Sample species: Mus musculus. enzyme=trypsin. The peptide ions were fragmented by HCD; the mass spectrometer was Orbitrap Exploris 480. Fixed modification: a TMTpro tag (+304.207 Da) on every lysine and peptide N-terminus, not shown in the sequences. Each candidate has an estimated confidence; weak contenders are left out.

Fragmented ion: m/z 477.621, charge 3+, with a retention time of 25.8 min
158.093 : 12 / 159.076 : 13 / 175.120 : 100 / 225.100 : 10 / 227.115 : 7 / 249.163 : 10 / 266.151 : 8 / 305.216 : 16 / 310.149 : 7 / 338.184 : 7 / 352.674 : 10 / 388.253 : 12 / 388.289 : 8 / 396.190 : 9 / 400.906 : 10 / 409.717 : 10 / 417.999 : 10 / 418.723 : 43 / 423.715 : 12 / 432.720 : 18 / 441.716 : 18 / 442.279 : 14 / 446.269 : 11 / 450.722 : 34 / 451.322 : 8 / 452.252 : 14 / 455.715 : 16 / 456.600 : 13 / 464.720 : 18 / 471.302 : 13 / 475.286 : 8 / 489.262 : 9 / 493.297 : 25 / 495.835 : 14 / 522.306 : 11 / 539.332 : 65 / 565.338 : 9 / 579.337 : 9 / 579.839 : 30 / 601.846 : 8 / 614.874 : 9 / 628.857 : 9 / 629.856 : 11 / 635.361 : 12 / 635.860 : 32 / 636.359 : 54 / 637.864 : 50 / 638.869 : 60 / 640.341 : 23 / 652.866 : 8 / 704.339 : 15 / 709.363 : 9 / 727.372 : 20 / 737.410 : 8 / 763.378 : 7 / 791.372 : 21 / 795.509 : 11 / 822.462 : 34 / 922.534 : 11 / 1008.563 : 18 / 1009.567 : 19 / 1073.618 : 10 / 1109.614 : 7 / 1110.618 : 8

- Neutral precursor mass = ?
  The value is 1429.841 Da, the product of (m/z − 1.00728) and 3.

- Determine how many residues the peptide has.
  11 residues in total.

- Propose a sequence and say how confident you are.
  TSVGSRPPAVR
Probability correct: 0.99

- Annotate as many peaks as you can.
  y1-NH3 (158.093), y1 (175.120), internal PPA (266.151), whole tag (305.216), y4 (442.279), b2-H2O (475.286), b2 (493.297), y5-NH3 (522.306), y5 (539.332), b9²⁺ (579.337), y8-NH3 (822.462), y10-NH3 (1008.563), y10-NH3+i (1009.567)